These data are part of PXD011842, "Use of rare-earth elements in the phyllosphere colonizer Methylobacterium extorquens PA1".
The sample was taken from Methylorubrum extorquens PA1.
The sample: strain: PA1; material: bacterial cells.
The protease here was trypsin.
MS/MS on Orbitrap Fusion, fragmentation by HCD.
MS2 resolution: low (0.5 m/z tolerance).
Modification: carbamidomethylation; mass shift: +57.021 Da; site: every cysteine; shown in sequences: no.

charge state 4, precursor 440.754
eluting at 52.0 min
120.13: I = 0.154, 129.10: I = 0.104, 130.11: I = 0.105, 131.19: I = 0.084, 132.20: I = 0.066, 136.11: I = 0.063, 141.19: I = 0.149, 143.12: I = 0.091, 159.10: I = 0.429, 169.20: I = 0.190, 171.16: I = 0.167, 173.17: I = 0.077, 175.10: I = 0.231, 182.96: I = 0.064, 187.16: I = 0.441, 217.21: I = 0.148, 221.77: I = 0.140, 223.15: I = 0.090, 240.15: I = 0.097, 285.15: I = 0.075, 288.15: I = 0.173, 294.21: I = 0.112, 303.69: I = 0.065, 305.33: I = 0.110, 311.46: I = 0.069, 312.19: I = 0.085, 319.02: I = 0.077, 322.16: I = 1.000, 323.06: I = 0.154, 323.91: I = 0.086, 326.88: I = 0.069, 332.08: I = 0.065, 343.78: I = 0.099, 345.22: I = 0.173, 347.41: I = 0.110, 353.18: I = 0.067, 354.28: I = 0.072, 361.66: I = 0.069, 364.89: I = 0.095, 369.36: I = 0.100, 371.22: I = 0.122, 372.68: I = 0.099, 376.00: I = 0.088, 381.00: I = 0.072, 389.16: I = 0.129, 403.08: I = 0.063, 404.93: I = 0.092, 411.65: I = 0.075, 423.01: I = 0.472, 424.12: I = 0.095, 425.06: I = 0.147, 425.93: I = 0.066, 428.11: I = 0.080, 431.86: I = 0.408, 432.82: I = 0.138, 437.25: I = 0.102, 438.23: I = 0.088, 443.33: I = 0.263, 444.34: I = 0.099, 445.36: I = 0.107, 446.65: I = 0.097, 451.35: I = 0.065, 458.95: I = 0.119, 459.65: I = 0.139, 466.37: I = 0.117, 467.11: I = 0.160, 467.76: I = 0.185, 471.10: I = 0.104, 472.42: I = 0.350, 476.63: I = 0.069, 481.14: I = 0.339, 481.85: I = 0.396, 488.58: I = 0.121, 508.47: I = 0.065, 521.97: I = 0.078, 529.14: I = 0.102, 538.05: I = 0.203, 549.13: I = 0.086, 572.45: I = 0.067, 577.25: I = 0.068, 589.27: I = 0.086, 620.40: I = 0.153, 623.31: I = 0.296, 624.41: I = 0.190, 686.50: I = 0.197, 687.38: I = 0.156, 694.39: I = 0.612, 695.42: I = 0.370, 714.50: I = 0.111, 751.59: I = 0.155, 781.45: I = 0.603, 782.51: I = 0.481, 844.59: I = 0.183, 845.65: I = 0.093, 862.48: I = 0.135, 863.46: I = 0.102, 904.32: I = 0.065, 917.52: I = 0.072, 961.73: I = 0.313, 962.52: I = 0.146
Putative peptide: LAHRPADTVLPFPVRA
Assignment confidence: 99%
Lower-ranked matches: none
Modifications: none | Formula: C81H130N24O20 | Explained intensity: 29% | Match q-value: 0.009 | Residues whose order the peaks leave open: L1-H3, R4-T8, F12-P13, V14-A16
What each peak is:
120.13	imm. F
173.17	y(3)++
294.21	a(3)
322.16	b(3)
345.22	y(3)
423.01	b(8)-H2O++
431.86	b(8)++
472.42	b(9)-H2O++
481.14	b(9)++
538.05	b(10)++
572.45	y(5)-NH3
589.27	y(5)
686.50	y(6)
781.45	y(7)-H2O
862.48	b(8)
961.73	b(9)